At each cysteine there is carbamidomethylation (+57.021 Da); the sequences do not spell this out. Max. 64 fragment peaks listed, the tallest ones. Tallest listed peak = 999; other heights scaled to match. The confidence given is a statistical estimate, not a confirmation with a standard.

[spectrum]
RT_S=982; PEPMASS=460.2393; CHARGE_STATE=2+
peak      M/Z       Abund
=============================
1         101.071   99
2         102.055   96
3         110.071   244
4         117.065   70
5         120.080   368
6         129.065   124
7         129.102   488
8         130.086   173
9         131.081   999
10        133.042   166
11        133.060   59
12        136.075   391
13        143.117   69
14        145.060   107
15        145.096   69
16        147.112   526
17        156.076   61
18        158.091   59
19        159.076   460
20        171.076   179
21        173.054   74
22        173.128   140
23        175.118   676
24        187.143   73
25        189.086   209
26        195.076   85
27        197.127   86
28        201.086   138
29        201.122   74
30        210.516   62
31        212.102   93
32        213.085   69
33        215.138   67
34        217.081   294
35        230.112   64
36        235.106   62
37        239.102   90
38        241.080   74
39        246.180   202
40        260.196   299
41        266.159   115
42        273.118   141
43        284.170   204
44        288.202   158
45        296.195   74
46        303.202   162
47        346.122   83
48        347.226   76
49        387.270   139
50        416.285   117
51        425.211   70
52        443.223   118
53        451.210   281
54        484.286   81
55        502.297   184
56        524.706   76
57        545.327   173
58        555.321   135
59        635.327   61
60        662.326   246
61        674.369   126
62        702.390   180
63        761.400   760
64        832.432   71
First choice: SASEELGVK (99%)
Chemical formula: C38H66N10O16; Monoisotopic mass: 918.4658 Da; Precursor mass error: -1.9 ppm; Measured neutral mass: 918.464 Da
Peak annotations: a2+ = 131.081 | y7+ = 761.400 | y1+ = 147.112 | y1-H2O+ = 129.102 | b2+ = 159.076 | y2+ = 246.180 | y5+ = 545.327 | y1-NH3+ = 130.086 | y3+ = 303.202 | y6+ = 674.369 | y4+ = 416.285 | imm. E = 102.055 | internal-SEE = 346.122 | y8+ = 832.432

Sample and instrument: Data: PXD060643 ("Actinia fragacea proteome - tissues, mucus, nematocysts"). The analysed material came from Actinia fragacea. Experimental condition: extract: SDT buffer protein extract, trypsin digest. The proteins had been digested by trypsin. The instrument in this experiment was Q Exactive HF; ions were fragmented by HCD.